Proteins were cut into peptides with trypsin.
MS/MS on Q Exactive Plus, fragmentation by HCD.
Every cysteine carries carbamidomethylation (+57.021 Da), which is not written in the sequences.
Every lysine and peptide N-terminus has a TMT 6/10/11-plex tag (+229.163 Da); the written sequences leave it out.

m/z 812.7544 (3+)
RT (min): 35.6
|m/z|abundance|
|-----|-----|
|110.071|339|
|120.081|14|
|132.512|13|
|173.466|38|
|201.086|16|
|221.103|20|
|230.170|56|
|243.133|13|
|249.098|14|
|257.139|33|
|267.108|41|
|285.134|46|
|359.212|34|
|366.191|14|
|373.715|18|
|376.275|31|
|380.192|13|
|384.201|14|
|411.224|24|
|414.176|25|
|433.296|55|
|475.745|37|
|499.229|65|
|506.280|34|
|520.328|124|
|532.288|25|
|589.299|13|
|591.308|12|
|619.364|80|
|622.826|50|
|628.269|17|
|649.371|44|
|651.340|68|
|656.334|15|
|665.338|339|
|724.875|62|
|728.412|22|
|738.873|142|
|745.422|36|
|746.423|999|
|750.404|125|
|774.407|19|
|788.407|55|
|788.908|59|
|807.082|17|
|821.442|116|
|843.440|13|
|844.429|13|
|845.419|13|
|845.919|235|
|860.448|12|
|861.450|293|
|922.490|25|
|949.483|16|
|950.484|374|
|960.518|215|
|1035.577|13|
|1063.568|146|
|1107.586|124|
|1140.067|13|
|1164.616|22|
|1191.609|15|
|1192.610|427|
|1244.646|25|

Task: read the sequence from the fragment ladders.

The precursor, m/z 812.7544 with charge state 3+, has neutral mass 2435.241 Da.

y ladder from the C-terminus, baseline water + proton = 19.018:
y1 376.275: +357.257 = K(+229.16)
y2 433.296: +57.021 = G
y3 520.328: +87.032 = S
y4 649.371: +129.043 = E
y5 746.423: +97.052 = P
y6 861.450: +115.027 = D
y7 960.518: +99.068 = V
y8 1107.586: +147.068 = F
y9 1244.646: +137.060 = H
Step from the final y ion to the whole peptide (MH+): 1191.60 = a gap (residues unknown)

Reading the b ions from the N-terminus, with a proton (1.007) as the start:
b1 359.212: +358.205 = E with the terminal +229.16
b2 506.280: +147.068 = F
b3 619.364: +113.084 = L/I
b4 750.404: +131.040 = M
b5 821.442: +71.038 = A
b6 950.484: +129.042 = E
b7 1063.568: +113.084 = L/I
b8 1192.610: +129.042 = E

So the match is EFLMAEIEHFVDPESGK, and its mass works out to 2435.245 Da. The mass differences alone cannot distinguish L from I.

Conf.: 99%
Interpreted peaks:
746.423 → y5
1192.610 → b8
950.484 → b6
665.338 → b9^2
110.071 → Imm-H
861.450 → y6
845.919 → b12^2
960.518 → y7
1063.568 → b7
738.873 → b10^2
750.404 → b4
1107.586 → y8
520.328 → y3
821.442 → b5
619.364 → b3
499.229 → HFVD internal
788.908 → b11^2 M+1
230.170 → cleaved tag
433.296 → y2
788.407 → b11^2
622.826 → y9^2
285.134 → HF internal
649.371 → y4
267.108 → EH internal
506.280 → b2
359.212 → b1
257.139 → HF-28 internal
376.275 → y1
1244.646 → y9
922.490 → a6
414.176 → EHF internal
728.412 → y5-18
1164.616 → a8
373.715 → y5^2
807.082 → p-17^3
201.086 → AE internal
656.334 → b9-18^2
120.081 → Imm-F
384.201 → HFV internal
249.098 → EH-18 internal
844.429 → y6-17
380.192 → IEH internal
1035.577 → a7
243.133 → EI internal
843.440 → y6-18